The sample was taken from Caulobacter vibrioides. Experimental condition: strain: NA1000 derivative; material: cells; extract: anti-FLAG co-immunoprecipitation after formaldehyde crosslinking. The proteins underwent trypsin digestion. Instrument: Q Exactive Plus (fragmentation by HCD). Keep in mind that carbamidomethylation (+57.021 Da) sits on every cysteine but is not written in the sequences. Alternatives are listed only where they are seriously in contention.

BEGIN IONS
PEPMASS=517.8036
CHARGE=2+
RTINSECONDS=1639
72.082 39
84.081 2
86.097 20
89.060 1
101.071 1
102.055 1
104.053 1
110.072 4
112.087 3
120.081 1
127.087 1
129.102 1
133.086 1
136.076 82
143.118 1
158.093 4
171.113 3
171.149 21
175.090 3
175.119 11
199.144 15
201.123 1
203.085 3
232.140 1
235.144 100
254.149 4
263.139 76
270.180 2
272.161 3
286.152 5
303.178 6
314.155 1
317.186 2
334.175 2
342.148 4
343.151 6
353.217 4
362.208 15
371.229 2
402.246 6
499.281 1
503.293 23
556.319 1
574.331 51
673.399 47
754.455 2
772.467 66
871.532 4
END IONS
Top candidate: YVVVATVAGR
Estimated probability: 0.99
Molecular formula: C47H79N13O13
Precursor error: +0.6 ppm
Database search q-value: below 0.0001
From protein: Type I secretion protein CdzB, adaptor (cdzB, A0A0H3C5E3)
Residues: 261-270
Taxon: Caulobacter vibrioides
Observed mass: 1033.593 Da
Stretches of unproven order: none
Interpreted peaks: y1 (175.119); y2 (232.140); y3 (303.178); y4 (402.246); y5 (503.293); y6 (574.331); y7 (673.399); y8 (772.467); y9 (871.532); b2 (263.139); b3 (362.208); y1-17 (158.093); y3-17 (286.152); y6-18 (556.319); y8-18 (754.455); a2 (235.144); internal VA-28 (143.118); internal VA (171.113); internal VV-28 (171.149); internal VV (199.144); internal TV (201.123); internal VAT-18 (254.149); internal VVA (270.180); internal VAT (272.161); internal VVAT (371.229); V immonium (72.082); R-17 immonium (112.087); Y immonium (136.076)